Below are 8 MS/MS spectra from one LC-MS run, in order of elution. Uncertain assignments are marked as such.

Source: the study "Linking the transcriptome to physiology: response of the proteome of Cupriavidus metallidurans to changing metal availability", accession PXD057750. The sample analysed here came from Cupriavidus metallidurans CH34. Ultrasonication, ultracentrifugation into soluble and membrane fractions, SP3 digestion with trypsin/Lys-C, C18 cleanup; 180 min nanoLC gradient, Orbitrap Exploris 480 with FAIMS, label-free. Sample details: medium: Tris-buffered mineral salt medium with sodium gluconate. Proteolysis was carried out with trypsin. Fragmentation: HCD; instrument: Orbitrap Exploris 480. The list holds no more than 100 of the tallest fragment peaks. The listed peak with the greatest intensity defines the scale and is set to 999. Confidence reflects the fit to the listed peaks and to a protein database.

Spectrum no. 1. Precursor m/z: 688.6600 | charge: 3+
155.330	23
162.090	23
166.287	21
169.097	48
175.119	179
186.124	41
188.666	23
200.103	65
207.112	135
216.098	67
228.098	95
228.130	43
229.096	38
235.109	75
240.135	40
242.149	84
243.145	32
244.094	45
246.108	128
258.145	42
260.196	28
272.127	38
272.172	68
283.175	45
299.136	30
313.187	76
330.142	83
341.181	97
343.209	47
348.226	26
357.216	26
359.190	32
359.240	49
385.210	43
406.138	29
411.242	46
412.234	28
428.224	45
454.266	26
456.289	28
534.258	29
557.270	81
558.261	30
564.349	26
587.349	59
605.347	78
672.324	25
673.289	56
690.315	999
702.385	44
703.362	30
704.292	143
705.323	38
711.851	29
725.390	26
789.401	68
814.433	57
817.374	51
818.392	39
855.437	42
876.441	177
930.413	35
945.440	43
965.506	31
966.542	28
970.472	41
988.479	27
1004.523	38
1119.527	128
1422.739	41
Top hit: RAAEEM[Oxidation]LQN[Deamidated]QSSDLDLAR (prob. 60%) / RAAEEM[Oxidation]LQNQ[Deamidated]SSDLDLAR (prob. 30%)
Neutral mass: 2062.958 Da
Peaks accounted for (first sequence): 175.119 y1; 359.240 y3; 587.349 y5; 702.385 y6; 789.401 y7; 876.441 y8; 1119.527 y10; 428.224 b4; 557.270 b5; 704.292 b6; 817.374 b7; 945.440 b8; 672.324 y12-NH3 2+; 673.289 b12-NH3 2+

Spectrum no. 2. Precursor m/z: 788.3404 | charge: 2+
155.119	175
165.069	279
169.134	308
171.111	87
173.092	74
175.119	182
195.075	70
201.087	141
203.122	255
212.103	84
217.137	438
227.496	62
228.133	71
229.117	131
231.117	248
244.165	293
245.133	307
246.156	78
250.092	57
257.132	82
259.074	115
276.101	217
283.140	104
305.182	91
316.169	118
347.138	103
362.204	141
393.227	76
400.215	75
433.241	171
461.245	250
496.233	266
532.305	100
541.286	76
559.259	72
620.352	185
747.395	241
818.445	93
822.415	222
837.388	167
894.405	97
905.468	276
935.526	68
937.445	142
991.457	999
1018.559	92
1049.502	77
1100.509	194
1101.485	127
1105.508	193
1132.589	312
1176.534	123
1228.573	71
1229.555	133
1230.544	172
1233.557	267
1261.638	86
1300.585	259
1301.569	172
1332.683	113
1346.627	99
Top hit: M[Oxidation]QAEYDSN[Deamidated]NIFAR (prob. 95%)
Calculated mass: 1574.6671 Da
Explained intensity: 20%
Bond coverage: 9 of 12
Neutral mass: 1574.666 Da
Peaks accounted for: 175.119 y1; 246.156 y2; 393.227 y3; 620.352 y5; 822.415 y7; 937.445 y8; 1100.509 y9; 1229.555 y10; 1300.585 y11; 276.101 b2; 347.138 b3; 212.103 b2-CH4SO; 259.074 b2-NH3; 283.140 b3-CH4SO

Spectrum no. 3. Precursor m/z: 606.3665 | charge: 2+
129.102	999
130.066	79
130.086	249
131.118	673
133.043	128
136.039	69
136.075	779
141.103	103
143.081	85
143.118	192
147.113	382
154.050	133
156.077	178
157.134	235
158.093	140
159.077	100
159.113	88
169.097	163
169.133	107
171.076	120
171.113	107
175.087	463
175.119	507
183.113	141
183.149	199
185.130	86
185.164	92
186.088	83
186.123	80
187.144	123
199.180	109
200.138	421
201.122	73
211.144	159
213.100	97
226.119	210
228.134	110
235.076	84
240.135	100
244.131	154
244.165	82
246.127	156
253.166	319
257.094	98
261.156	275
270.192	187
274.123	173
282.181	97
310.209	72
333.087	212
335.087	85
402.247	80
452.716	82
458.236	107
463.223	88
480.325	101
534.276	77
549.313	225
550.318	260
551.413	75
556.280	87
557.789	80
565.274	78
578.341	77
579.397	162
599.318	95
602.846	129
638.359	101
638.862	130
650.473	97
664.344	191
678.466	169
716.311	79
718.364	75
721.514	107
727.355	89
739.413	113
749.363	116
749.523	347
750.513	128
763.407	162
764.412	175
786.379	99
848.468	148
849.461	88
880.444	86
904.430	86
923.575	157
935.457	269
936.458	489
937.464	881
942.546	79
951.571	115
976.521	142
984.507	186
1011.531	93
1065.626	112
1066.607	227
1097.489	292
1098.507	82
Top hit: LRPIVVAW[Oxidation]NK (prob. 40%) / something else (prob. 60%)
Neutral mass: 1210.718 Da
Peaks accounted for: 147.113 y1; 261.156 y2; 463.223 y3; 534.276 y4; 942.546 y8; 270.192 b2; 480.325 b4; 579.397 b5; 678.466 b6; 951.571 b8; 1065.626 b9; 129.102 y1-H2O; 130.086 y1-NH3; 244.131 y2-NH3; 253.166 b2-NH3; 650.473 a6

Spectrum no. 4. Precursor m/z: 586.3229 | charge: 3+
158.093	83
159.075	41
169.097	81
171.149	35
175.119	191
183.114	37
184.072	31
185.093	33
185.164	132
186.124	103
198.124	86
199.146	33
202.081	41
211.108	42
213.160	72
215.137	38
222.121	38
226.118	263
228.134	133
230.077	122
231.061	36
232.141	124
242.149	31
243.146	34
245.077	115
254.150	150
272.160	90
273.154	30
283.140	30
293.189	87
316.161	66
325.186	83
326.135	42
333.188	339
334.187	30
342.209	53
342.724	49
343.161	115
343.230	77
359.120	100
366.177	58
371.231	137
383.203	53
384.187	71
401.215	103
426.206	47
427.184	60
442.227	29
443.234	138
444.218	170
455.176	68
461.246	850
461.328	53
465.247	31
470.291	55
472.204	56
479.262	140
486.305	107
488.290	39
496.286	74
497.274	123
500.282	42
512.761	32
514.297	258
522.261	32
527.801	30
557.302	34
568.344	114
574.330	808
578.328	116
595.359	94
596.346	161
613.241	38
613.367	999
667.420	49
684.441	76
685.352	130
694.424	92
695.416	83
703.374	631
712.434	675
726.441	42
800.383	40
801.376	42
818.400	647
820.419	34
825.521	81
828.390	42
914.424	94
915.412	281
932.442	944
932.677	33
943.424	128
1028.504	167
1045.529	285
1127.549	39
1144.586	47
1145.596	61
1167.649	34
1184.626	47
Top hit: GK[Carbamidomethyl]GTLVVLNDEIQTGR (prob. 35%) / [Carbamidomethyl]-GKGTLVVLNDEIQTGR (prob. 35%) / something else (prob. 30%)
Neutral mass: 1755.947 Da
Peaks accounted for (first sequence): 175.119 y1; 232.141 y2; 333.188 y3; 461.246 y4; 574.330 y5; 703.374 y6; 818.400 y7; 932.442 y8; 1045.529 y9; 1144.586 y10; 243.146 b2; 401.215 b4; 514.297 b5; 613.367 b6; 712.434 b7; 825.521 b8; 527.801 b10 2+; 158.093 y1-NH3; 316.161 y3-NH3; 443.234 y4-H2O; 444.218 y4-NH3; 222.121 y4-H2O 2+; 557.302 y5-NH3; 800.383 y7-H2O; 801.376 y7-NH3; 914.424 y8-H2O; 915.412 y8-NH3; 1028.504 y9-NH3; 226.118 b2-NH3; 283.140 b3-NH3; 383.203 b4-H2O; 384.187 b4-NH3; 496.286 b5-H2O; 497.274 b5-NH3; 595.359 b6-H2O; 596.346 b6-NH3; 694.424 b7-H2O; 486.305 a5; 684.441 a7; 159.075 internal GT; 171.149 internal VV-CO; 185.164 internal LV-CO; 199.146 internal VV; 202.081 internal ND-CO; 213.160 internal LV; 215.137 internal TL; 228.134 internal LN; 230.077 internal ND; 242.149 internal IQ; 245.077 internal DE; 254.150 internal GTL-H2O; 272.160 internal GTL; 343.161 internal LND; 359.120 internal NDE; 371.231 internal GTLV; 442.227 internal VLND; 472.204 internal LNDE; 1145.596 y10 isotope

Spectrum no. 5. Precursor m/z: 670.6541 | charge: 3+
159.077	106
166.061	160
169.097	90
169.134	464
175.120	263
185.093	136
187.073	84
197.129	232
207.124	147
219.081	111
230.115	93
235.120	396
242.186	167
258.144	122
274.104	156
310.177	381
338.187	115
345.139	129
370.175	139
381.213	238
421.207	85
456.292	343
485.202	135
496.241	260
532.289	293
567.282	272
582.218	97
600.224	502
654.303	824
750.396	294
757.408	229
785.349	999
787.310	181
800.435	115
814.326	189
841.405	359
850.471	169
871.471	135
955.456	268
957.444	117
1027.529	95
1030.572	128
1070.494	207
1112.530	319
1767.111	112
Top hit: LKPANSDDVN[Deamidated]GLMSADAYK (prob. 90%)
Calculated mass: 2008.9412 Da
Explained intensity: 58%
Bond coverage: 11 of 18
Neutral mass: 2008.940 Da
Peaks accounted for: 310.177 y2; 381.213 y3; 496.241 y4; 567.282 y5; 654.303 y6; 785.349 y7; 955.456 y9; 1070.494 y10; 242.186 b2; 841.405 b8; 421.207 b8 2+; 1112.530 b11; 197.129 b4-NH3 2+; 159.077 internal SA; 169.097 internal PA; 187.073 internal AD; 219.081 internal MS; 274.104 internal SAD; 345.139 internal SADA; 370.175 internal PANS; 485.202 internal PANSD; 600.224 internal PANSDD

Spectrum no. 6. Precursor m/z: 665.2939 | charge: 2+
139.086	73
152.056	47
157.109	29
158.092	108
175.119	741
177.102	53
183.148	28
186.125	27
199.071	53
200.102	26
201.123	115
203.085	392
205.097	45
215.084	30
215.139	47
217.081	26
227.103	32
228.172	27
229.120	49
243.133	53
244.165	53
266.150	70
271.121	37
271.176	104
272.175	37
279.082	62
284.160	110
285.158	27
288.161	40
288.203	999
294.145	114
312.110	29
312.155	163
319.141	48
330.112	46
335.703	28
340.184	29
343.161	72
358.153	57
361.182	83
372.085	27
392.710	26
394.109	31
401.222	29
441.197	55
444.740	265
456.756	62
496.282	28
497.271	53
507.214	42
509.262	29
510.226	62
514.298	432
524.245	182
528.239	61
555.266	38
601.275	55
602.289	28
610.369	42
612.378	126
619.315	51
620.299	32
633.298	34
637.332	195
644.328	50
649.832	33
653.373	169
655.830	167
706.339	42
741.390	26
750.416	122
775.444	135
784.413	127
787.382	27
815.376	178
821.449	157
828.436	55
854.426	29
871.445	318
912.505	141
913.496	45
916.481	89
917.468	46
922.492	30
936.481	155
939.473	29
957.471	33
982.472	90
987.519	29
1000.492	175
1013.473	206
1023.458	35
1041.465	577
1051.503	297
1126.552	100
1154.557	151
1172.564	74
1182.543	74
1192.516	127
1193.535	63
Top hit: M[Oxidation]MDDALLYGER (prob. 95%) / MM[Oxidation]DDALLYGER (prob. 5%)
Calculated mass: 1328.5741 Da
Explained intensity: 24%
Bond coverage: 9 of 10
Neutral mass: 1328.573 Da
Cleavage: one end was not made by the enzyme
Peaks accounted for (first sequence): 175.119 y1; 361.182 y3; 524.245 y4; 637.332 y5; 750.416 y6; 821.449 y7; 936.481 y8; 1051.503 y9; 1182.543 y10; 279.082 b2; 394.109 b3; 157.109 y1-H2O; 158.092 y1-NH3; 507.214 y4-NH3; 619.315 y5-H2O; 620.299 y5-NH3; 215.084 b2-CH4SO; 330.112 b3-CH4SO; 633.298 prec-CH4SO 2+

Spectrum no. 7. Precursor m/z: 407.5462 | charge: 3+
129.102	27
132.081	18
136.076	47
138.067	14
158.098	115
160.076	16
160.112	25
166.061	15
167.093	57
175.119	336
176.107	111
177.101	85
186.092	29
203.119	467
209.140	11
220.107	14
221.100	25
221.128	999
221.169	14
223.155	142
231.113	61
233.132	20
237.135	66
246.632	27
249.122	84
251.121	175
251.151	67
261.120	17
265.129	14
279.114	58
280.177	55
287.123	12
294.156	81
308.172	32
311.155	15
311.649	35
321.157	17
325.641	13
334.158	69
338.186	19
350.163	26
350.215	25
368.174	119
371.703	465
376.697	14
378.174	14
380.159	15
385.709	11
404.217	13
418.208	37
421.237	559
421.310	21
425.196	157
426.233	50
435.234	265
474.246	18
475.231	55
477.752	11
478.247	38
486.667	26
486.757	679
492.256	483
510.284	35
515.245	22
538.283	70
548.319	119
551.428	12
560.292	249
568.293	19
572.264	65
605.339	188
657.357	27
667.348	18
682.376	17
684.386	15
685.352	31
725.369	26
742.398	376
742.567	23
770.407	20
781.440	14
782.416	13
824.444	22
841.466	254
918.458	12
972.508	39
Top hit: no reliable match
Neutral mass: 1219.617 Da

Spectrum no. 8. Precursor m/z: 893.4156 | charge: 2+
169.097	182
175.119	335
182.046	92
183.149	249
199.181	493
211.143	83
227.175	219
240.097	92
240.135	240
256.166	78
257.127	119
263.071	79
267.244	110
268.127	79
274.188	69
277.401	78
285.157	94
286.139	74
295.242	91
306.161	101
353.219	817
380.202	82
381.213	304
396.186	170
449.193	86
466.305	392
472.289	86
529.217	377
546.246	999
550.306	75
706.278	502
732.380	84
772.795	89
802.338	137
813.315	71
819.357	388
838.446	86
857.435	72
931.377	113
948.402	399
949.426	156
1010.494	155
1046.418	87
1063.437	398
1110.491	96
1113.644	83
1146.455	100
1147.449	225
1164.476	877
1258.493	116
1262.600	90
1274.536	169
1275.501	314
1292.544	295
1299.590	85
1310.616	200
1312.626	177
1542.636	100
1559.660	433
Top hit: ILD[Dehydrated]GLQTDELC[Carbamidomethyl]PC[Carbamidomethyl]NR (prob. 85%) / something else (prob. 15%)
Calculated mass: 1784.8186 Da
Explained intensity: 67%
Bond coverage: 11 of 14
Neutral mass: 1784.817 Da
Peaks accounted for: 175.119 y1; 449.193 y3; 546.246 y4; 706.278 y5; 819.357 y6; 948.402 y7; 1063.437 y8; 1164.476 y9; 1292.544 y10; 1559.660 y13; 227.175 b2; 381.213 b4; 529.217 y4-NH3; 802.338 y6-NH3; 931.377 y7-NH3; 1146.455 y9-H2O; 1147.449 y9-NH3; 1274.536 y10-H2O; 1275.501 y10-NH3; 1542.636 y13-NH3; 199.181 a2; 353.219 a4; 268.127 internal LD[Dehydrated]G; 396.186 internal D[Dehydrated]GLQ